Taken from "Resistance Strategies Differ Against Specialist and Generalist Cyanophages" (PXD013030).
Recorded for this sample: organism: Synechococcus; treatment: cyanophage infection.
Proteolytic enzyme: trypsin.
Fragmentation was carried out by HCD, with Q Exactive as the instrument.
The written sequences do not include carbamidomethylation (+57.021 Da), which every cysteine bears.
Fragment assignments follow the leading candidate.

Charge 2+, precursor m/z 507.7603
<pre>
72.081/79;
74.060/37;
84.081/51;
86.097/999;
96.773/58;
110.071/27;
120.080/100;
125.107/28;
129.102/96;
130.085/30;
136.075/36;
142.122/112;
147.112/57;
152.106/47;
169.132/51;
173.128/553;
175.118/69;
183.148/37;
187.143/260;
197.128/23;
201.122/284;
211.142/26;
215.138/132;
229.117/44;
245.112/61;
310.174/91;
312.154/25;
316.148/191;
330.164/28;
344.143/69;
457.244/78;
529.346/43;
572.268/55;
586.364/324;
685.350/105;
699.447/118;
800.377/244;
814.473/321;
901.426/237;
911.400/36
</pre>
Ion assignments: 147.112 y1 | 310.174 y2 | 457.244 y3 | 572.268 y4 | 685.350 y5 | 800.377 y6 | 901.426 y7 | 215.138 b2 | 330.164 b3 | 129.102 y1-H2O | 130.085 y1-NH3 | 197.128 b2-H2O | 312.154 b3-H2O | 187.143 a2 | 201.122 internal DL-CO | 229.117 internal DL | 344.143 internal DLD | 74.060 imm(T) | 84.081 imm(K-NH3) | 86.097 imm(L/I) | 120.080 imm(F) | 136.075 imm(Y)
Peptide matches:
  LTDLDFYK (firm)
Monoisotopic mass: 1013.5070 Da; Mass error: -0.9 ppm; Matched intensity: 59%; Cleavages seen: 7 of 7; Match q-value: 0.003; Measured neutral mass: 1013.506 Da; Peptide ends: one end was not made by the enzyme; Order taken from the database: none